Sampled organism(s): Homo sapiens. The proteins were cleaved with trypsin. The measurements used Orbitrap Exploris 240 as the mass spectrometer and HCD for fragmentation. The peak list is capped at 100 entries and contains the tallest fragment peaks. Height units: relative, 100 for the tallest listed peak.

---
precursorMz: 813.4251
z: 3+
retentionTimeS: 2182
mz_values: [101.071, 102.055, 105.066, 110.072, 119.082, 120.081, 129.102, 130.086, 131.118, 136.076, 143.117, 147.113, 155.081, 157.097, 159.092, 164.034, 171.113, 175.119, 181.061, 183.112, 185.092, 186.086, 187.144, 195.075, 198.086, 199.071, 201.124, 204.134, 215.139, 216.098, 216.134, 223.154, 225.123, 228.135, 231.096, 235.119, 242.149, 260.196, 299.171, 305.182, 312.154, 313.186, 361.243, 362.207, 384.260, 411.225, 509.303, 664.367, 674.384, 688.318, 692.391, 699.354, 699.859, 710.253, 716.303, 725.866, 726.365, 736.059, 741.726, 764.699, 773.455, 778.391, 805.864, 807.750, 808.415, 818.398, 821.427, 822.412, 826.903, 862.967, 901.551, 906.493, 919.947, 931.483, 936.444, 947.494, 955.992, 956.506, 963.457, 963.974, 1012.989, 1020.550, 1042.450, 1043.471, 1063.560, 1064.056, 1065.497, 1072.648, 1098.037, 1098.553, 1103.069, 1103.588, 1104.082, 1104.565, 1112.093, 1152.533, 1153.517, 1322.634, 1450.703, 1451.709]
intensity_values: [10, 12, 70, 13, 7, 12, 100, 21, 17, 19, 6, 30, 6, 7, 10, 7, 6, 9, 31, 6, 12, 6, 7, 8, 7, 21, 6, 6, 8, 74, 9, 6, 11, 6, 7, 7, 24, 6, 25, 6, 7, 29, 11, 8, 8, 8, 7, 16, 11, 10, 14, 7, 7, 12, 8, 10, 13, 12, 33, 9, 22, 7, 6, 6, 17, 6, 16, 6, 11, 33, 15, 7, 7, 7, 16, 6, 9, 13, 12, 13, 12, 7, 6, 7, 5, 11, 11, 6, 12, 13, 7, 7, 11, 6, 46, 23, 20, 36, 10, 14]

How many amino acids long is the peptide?
Residues: 22.

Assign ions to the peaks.
147.113  y1
260.196  y2
361.243  y3
821.427  y7
936.444  y8
1065.497  y9
1152.533  y10
1322.634  y12
1450.703  y13
725.866  y13^2
955.992  y17^2
1063.560  y19^2
1112.093  y20^2
741.726  y20^3
216.098  b2
129.102  y1-H2O
130.086  y1-NH3
947.494  y17-NH3^2
1103.069  y20-H2O^2
1103.588  y20-NH3^2
198.086  b2-H2O
199.071  b2-NH3
807.750  precursor-NH3^3
313.186  int. PSK
362.207  int. TLF
674.384  int. PSKTLF
101.071  imm Q
102.055  imm E
120.081  imm F
726.365  y13^2+i
1064.056  y19^2+i
1104.082  y20-NH3^2+i
1451.709  y13+i

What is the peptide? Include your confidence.
SQPSKTLFVKGLSEDTTEETLK [99%]